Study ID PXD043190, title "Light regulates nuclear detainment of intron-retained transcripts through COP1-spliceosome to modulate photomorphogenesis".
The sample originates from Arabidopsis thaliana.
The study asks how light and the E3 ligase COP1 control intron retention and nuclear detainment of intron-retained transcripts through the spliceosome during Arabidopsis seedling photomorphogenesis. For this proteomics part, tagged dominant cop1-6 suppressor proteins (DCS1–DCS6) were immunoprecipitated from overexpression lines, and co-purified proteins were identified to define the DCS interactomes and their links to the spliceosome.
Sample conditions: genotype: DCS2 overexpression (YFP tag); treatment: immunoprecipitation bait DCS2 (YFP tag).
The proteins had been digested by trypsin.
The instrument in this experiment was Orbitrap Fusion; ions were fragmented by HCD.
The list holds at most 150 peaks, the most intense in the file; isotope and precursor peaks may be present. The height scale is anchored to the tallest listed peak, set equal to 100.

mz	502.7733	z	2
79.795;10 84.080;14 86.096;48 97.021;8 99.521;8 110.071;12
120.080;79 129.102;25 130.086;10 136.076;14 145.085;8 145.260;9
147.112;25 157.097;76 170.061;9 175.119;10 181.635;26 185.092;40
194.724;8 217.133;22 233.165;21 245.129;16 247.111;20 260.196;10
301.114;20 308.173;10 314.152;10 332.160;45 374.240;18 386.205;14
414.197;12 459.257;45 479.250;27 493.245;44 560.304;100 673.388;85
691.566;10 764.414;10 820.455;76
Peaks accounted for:
  147.112 y1
  260.196 y2
  374.240 y3
  560.304 y5
  673.388 y6
  820.455 y7
  459.257 y8^2
  185.092 b2
  332.160 b3
  129.102 y1-H2O
  130.086 y1-NH3
  314.152 b3-H2O
  157.097 a2
  217.133 int. PF-CO
  245.129 int. PF
  301.114 int. GEN
  414.197 int. IGEN
  84.080 Imm-K-NH3
  86.096 Imm-L/I
  120.080 Imm-F
Peptide call: SPFIGENIK
Posterior probability: 0.99
Elemental formula: C46H73N11O14 | Theoretical neutral mass: 1003.5338 Da | Mass error: -1.8 ppm | Bonds covered: 7 of 8 | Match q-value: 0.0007 | Neutral mass: 1003.532 Da | Stretches of unproven order: G5-E6